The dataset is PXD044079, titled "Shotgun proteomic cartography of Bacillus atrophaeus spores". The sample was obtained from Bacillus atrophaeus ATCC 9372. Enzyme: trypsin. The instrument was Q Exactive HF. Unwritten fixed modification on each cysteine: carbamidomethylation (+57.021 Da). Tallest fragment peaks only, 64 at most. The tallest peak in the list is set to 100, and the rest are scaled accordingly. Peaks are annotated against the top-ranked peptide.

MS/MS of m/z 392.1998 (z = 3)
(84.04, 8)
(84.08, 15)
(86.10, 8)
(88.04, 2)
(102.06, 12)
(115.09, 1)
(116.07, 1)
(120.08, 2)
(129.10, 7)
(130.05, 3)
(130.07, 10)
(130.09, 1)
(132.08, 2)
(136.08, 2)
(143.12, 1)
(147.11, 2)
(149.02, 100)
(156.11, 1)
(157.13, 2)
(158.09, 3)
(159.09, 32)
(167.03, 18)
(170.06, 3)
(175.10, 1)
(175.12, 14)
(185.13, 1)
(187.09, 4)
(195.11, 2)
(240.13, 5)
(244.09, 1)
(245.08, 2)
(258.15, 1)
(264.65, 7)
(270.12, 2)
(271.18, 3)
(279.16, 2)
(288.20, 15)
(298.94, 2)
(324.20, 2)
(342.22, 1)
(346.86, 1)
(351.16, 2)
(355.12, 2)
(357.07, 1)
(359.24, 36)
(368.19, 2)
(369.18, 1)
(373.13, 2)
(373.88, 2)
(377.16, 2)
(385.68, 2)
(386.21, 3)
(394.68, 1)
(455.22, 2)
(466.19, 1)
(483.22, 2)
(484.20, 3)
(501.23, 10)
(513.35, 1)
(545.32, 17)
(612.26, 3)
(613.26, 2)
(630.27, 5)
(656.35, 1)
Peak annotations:
mz,ion
175.12,y1
288.20,y2
359.24,y3
545.32,y4
258.15,b2
501.23,b4
630.27,b5
158.09,y1-17
271.18,y2-17
342.22,y3-17
264.65,y4-17(2+)
656.35,y5-18
240.13,b2-18
368.19,b3-18
483.22,b4-18
484.20,b4-17
612.26,b5-18
157.13,AL-28 internal
185.13,AL internal
244.09,QD internal
245.08,DE internal
355.12,EQD-18 internal
373.13,EQD internal
84.04,E-18 immonium
84.08,K-17 immonium
86.10,L/I immonium
88.04,D immonium
102.06,E immonium
159.09,W immonium
Proposed peptide: KEQDEWALR [high]
Modifications: none | Elemental formula: C51H79N15O17 | Explained intensity: 53% | Bonds covered: 6 of 8 | From protein: acetyl-CoA C-acetyltransferase (BATR1942_10390, A0ABM5LYN8) | Species: Bacillus atrophaeus | Observed mass: 1173.578 Da | Order taken from the database: K1-E2, Q3-D4